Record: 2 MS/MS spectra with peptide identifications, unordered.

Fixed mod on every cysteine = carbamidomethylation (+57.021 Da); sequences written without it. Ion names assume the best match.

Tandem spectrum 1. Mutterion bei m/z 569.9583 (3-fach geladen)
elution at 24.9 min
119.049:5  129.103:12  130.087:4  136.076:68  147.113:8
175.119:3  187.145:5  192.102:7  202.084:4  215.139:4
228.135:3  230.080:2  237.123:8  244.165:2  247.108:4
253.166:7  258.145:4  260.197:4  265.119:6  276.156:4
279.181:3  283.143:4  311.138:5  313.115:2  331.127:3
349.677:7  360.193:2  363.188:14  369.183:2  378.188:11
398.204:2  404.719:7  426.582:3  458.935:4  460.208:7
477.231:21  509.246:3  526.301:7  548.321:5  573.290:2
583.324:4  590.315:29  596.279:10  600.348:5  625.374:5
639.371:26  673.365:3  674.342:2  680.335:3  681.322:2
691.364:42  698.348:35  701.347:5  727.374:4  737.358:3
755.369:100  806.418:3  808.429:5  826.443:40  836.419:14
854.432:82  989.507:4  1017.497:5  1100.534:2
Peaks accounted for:
755.369	b7
854.432	b8
136.076	immonium Y
691.364	y6
826.443	a8
698.348	b6
590.315	y5
477.231	y4
363.188	y3
836.419	b8-18
129.103	y1-18
378.188	b7(2+)
237.123	YT-28 internal
147.113	y1
526.301	b4
349.677	b6(2+)
460.208	y4-17
265.119	YT internal
187.145	TL-28 internal
1017.497	b9
202.084	NS internal
130.087	y1-17
258.145	y2-18
276.156	y2
727.374	a7
247.108	YT-18 internal
989.507	a9
583.324	b5
215.139	TL internal
680.335	b6-18
737.358	b7-18
279.181	b2-17
228.135	LN internal
331.127	NSE internal
369.183	b7-18(2+)
573.290	y5-17
1100.534	b10-18
674.342	y6-17
313.115	NSE-18 internal
230.080	GDG internal
681.322	b6-17
Top hit: [+26.0157]-LRTEGDGVYTLNSEK
Estimated confidence: 0.85

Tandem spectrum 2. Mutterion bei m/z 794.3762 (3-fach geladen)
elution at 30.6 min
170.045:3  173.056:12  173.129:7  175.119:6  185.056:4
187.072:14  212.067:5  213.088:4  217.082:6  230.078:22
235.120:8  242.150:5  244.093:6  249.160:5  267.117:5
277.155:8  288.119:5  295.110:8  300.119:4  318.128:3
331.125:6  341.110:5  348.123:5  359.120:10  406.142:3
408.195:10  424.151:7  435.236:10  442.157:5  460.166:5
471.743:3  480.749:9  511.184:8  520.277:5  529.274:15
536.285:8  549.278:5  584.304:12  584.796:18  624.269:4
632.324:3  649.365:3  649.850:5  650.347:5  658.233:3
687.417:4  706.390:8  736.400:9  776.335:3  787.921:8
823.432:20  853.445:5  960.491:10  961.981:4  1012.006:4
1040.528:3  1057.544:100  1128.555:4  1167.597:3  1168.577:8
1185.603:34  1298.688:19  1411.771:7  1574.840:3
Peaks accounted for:
1057.544	y9
1185.603	y10
230.078	b3
823.432	y7
1298.688	y11
584.796	y10-17(2+)
529.274	y9(2+)
187.072	GE internal
173.056	b2
584.304	y10-18(2+)
960.491	y8
435.236	y3
359.120	b4
408.195	MYL internal
736.400	y6
480.749	y8(2+)
787.921	y13(2+)
511.184	SEMY internal
706.390	y12(2+)
295.110	MY internal
1168.577	y10-17
277.155	YL internal
235.120	PH internal
536.285	y4
1411.771	y12
424.151	EMY internal
175.119	y1
244.093	GGE internal
331.125	a4
217.082	SE internal
348.123	SEM internal
442.157	b5-18
242.150	IQ internal
650.347	y11(2+) iso1
853.445	y14(2+)
288.119	GET internal
460.166	b5
649.850	y11(2+)
267.117	MY-28 internal
212.067	b3-18
341.110	b4-18
249.160	YL-28 internal
300.119	ETS-18 internal
1012.006	y17(2+)
1574.840	y13
658.233	b7-18
649.365	y5
318.128	ETS internal
471.743	y8-18(2+)
1167.597	y10-18
406.142	EMY-18 internal
Top hit: N[+0.9840]GGETSEMYLIQPHSSITPYR
Estimated confidence: 0.98

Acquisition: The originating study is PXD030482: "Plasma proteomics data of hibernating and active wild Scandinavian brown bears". The biological material was derived from Ursus arctos arctos. Protease for the digest: trypsin. Spectra from Q Exactive HF, fragmentation method HCD.